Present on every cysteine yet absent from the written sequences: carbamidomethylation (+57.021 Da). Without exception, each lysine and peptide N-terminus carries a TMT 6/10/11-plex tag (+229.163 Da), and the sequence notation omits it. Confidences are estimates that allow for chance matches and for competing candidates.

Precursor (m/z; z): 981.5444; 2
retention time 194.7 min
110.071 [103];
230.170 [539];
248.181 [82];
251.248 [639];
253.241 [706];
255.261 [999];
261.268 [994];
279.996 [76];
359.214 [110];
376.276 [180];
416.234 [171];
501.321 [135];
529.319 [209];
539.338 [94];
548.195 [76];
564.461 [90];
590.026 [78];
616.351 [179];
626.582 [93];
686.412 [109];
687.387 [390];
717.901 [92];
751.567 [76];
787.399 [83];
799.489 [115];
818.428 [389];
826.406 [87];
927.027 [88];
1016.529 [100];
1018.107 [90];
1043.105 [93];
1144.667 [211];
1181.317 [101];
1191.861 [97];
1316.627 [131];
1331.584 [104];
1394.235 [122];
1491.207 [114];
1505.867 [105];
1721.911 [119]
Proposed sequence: EGISAMPTFIFYK
Confidence in the match: very high, 99%
Modifications: only the fixed ones
Elemental formula: C88[13C]8H146N16[15N]2O23S
Bond coverage: 11 of 12
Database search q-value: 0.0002
Residues the ladder does not order: P7-T8
Peak assignments:
230.170: intact tag
359.214: b1
376.276: y1
416.234: b2
501.321: a3
529.319: b3
539.338: y2
616.351: b4
686.412: y3
687.387: b5
799.489: y4
818.428: b6
1016.529: b8
1144.667: y7

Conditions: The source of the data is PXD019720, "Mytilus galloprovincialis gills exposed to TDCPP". In terms of species, the sample is from Mytilus galloprovincialis. Recorded for this sample: run type: fraction series; material: gills; mixed conditions: control, solvent control (acetone) and TDCPP 10 µg/L at 7 and 28 days; extract: high pH reversed-phase peptide fraction; fraction: fraction 7. The sample was digested using trypsin. Instrument: LTQ Orbitrap Elite.